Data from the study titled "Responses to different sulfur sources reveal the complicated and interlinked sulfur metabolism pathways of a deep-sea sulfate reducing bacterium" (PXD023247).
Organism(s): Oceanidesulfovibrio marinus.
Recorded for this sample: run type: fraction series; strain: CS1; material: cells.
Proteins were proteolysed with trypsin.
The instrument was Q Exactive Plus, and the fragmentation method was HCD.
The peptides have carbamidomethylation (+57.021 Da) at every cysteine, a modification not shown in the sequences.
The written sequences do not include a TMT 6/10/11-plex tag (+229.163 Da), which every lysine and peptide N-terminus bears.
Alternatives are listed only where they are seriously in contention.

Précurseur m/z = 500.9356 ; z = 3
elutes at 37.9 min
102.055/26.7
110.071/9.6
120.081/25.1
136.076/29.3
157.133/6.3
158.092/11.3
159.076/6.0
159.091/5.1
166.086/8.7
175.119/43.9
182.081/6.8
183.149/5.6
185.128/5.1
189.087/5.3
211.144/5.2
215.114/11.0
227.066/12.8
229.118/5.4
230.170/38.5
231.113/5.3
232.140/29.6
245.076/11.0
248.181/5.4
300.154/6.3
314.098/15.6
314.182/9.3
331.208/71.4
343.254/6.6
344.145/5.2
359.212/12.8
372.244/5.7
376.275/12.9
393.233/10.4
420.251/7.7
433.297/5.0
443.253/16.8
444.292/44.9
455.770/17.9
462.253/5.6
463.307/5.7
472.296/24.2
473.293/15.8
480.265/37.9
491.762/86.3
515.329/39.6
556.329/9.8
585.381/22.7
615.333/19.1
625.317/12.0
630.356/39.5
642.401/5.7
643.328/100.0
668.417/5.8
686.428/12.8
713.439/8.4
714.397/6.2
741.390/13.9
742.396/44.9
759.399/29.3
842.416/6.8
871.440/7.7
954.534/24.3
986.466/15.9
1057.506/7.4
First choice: YSYVEDAIVGR
Conf.: almost certain
Modified residues: only the fixed ones | Formula: C65[13C]4H106N15[15N]O21 | Matched intensity: 64% | Bond coverage: 10 of 10 | Neutral mass: 1499.785 Da | Order taken from the database: none
Assigned peaks:
102.055/26.7 "imm E"
110.071/9.6 "unassigned"
120.081/25.1 "unassigned"
136.076/29.3 "imm Y"
157.133/6.3 "int(AI-CO)"
158.092/11.3 "y1-NH3"
159.076/6.0 "unassigned"
159.091/5.1 "unassigned"
166.086/8.7 "unassigned"
175.119/43.9 "y1"
182.081/6.8 "unassigned"
183.149/5.6 "unassigned"
185.128/5.1 "int(AI)"
189.087/5.3 "unassigned"
211.144/5.2 "unassigned"
215.114/11.0 "y2-NH3"
227.066/12.8 "int(ED-H2O)"
229.118/5.4 "int(VE)"
230.170/38.5 "tag ion"
231.113/5.3 "unassigned"
232.140/29.6 "y2"
245.076/11.0 "int(ED)"
248.181/5.4 "unassigned"
300.154/6.3 "int(DAI)"
314.098/15.6 "unassigned"
314.182/9.3 "y3-NH3"
331.208/71.4 "y3"
343.254/6.6 "unassigned"
344.145/5.2 "int(VED)"
359.212/12.8 "unassigned"
372.244/5.7 "unassigned"
376.275/12.9 "unassigned"
393.233/10.4 "b1"
420.251/7.7 "unassigned"
433.297/5.0 "unassigned"
443.253/16.8 "unassigned"
444.292/44.9 "y4"
455.770/17.9 "unassigned"
462.253/5.6 "b2-H2O"
463.307/5.7 "unassigned"
472.296/24.2 "unassigned"
473.293/15.8 "unassigned"
480.265/37.9 "b2"
491.762/86.3 "unassigned"
515.329/39.6 "y5"
556.329/9.8 "unassigned"
585.381/22.7 "unassigned"
615.333/19.1 "a3"
625.317/12.0 "b3-H2O"
630.356/39.5 "y6"
642.401/5.7 "unassigned"
643.328/100.0 "b3"
668.417/5.8 "unassigned"
686.428/12.8 "unassigned"
713.439/8.4 "unassigned"
714.397/6.2 "a4"
741.390/13.9 "y7-H2O"
742.396/44.9 "b4"
759.399/29.3 "y7"
842.416/6.8 "unassigned"
871.440/7.7 "b5"
954.534/24.3 "unassigned"
986.466/15.9 "b6"
1057.506/7.4 "b7"